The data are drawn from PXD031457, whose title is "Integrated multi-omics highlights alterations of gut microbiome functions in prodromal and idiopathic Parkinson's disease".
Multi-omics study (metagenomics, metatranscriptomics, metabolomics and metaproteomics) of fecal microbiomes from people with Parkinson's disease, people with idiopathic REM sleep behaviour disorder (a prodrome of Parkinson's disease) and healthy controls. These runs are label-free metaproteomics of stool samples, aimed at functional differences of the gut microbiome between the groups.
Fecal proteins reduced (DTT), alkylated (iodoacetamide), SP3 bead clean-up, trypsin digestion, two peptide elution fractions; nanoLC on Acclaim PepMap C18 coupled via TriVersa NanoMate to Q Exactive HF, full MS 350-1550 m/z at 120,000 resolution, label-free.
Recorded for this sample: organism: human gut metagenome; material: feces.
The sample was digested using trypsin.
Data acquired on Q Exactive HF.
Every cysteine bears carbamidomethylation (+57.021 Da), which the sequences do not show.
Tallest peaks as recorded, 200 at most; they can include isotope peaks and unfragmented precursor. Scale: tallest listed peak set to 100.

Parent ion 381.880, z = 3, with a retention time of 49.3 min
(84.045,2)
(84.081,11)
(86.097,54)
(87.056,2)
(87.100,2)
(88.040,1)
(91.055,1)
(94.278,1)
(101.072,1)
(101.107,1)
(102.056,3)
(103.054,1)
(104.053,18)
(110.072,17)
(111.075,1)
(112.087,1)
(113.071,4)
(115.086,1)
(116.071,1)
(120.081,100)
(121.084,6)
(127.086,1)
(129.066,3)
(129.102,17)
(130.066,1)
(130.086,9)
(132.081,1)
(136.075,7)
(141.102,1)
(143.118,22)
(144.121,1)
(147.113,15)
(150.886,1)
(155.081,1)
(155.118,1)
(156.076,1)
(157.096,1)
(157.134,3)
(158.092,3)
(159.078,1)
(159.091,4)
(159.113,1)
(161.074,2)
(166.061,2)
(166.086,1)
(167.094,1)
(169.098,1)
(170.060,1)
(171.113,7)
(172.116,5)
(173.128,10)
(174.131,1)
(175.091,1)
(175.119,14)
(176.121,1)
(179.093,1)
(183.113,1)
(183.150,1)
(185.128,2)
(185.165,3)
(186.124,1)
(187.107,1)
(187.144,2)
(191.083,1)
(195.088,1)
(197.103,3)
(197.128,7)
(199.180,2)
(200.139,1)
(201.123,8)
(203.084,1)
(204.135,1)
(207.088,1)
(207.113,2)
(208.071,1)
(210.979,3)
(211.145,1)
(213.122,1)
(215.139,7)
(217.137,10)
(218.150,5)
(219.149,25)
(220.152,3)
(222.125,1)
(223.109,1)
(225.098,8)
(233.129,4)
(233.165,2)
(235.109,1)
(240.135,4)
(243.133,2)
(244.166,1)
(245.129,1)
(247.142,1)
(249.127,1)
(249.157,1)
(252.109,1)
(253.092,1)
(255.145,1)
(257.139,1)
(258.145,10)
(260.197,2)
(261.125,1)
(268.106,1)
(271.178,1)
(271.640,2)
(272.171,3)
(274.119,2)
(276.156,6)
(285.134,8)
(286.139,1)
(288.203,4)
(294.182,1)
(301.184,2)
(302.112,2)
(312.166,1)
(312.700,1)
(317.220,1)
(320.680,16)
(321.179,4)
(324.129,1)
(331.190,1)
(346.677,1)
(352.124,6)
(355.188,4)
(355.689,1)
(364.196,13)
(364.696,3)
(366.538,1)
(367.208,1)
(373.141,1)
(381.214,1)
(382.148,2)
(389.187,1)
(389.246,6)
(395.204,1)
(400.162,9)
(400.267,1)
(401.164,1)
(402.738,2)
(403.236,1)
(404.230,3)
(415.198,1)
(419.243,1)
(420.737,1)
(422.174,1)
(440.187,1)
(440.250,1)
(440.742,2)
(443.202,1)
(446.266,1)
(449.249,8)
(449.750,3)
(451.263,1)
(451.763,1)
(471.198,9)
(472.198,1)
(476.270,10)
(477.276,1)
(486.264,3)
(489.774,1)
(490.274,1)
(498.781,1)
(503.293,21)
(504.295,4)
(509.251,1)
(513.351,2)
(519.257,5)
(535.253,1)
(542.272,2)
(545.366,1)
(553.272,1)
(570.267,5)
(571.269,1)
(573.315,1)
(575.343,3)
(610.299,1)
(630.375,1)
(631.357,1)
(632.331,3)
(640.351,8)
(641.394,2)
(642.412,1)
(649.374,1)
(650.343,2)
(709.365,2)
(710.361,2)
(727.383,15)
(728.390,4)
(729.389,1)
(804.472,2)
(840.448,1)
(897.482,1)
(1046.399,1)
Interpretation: FVGLSHNTLR (99%)
Chemical formula: C51H82N16O14; Matched intensity: 62%; Backbone bonds with an ion: 9 of 9; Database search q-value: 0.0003; Stretches of unproven order: none
Annotation:
  86.097 immonium L/I
  87.056 immonium N
  87.100 immonium L/I isotope
  110.072 immonium H
  111.075 immonium H isotope
  112.087 immonium R-NH3
  120.081 immonium F
  121.084 immonium F isotope
  129.102 internal-VG-CO
  143.118 internal-GL-CO
  144.121 internal-GL-CO isotope
  157.096 internal-VG
  158.092 y1-NH3
  171.113 internal-GL
  173.128 internal-LS-CO
  174.131 internal-LS-CO isotope
  175.119 y1
  176.121 y1 isotope
  183.113 internal-LS-H2O
  186.124 y3-H2O++
  187.144 internal-TL-CO
  197.103 internal-SH-CO
  197.128 internal-TL-H2O
  201.123 internal-LS
  207.088 internal-SH-H2O
  215.139 internal-TL
  219.149 a2
  220.152 a2 isotope
  225.098 internal-SH
  240.135 internal-GLS-H2O
  247.142 b2
  252.109 internal-HN
  258.145 internal-GLS
  271.178 y2-NH3
  288.203 y2
  312.166 b6-H2O++
  320.680 y5++
  321.179 y5++ isotope
  355.188 y6-H2O++
  355.689 y6-H2O++ isotope
  364.196 y6++
  364.696 y6++ isotope
  389.246 y3
  395.204 internal-GLSH
  420.737 y7++
  440.187 internal-SHNT
  449.249 y8++
  449.750 y8++ isotope
  489.774 y9-H2O++
  490.274 y9-H2O++ isotope
  498.781 y9++
  503.293 y4
  504.295 y4 isotope
  640.351 y5
  727.383 y6
  728.390 y6 isotope
  729.389 y6 2nd isotope
  897.482 y8